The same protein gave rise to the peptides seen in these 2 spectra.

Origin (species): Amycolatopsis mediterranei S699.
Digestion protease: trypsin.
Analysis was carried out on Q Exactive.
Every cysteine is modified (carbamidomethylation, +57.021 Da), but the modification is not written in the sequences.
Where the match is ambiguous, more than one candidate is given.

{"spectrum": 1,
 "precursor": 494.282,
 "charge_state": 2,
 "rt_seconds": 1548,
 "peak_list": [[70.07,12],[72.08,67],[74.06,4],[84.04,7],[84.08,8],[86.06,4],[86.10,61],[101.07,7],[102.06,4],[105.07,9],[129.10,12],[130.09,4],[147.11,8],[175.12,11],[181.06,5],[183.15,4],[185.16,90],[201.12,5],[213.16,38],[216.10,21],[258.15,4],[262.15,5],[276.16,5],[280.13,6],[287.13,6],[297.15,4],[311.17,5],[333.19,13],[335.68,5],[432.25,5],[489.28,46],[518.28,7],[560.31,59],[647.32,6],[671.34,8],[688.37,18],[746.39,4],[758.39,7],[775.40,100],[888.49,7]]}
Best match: VLSQAGVASR (high)
Fragment annotation:
mz,ion
775.40,y8
185.16,a2
72.08,immonium V
86.10,immonium L/I
560.31,y6
489.28,y5
213.16,b2
216.10,internal SQ
688.37,y7
333.19,y3
175.12,y1
671.34,y7-17
888.49,y9
101.07,immonium Q
84.04,immonium Q-17
287.13,internal SQA
201.12,internal LS
432.25,y4
335.68,y7-18^2
262.15,y2
258.15,internal VAS

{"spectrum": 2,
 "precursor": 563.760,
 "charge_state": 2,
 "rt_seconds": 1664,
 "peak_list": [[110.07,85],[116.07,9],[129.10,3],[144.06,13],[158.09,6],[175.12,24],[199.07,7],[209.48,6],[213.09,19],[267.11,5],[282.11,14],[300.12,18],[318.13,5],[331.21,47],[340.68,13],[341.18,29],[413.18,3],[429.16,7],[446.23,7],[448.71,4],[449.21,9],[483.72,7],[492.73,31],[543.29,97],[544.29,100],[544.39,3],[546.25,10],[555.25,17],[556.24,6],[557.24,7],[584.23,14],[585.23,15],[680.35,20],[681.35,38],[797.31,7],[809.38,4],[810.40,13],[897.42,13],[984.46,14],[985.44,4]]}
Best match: [+42.0106]-TSSEHPDGVR (high)
Fragment annotation:
mz,ion
543.29,y5
110.07,immonium H
331.21,y3
175.12,y1
680.35,y6
213.09,b2-18
300.12,b3-18
555.25,precursor-17^2
584.23,b5
144.06,b1
340.68,y6^2
116.07,a1
483.72,y9-17^2
429.16,b4-18
446.23,y4
158.09,y1-17
267.11,internal EH
318.13,b3
448.71,y8^2
809.38,y7

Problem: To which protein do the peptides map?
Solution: Pseudouridine synthase (RAM_30800, A0A9R0P1Q4).

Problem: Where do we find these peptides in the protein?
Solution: TSSEHPDGVR (2-11), VLSQAGVASR (15-24).

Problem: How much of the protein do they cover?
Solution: They cover 8% of the protein, 20 of its 250 residues.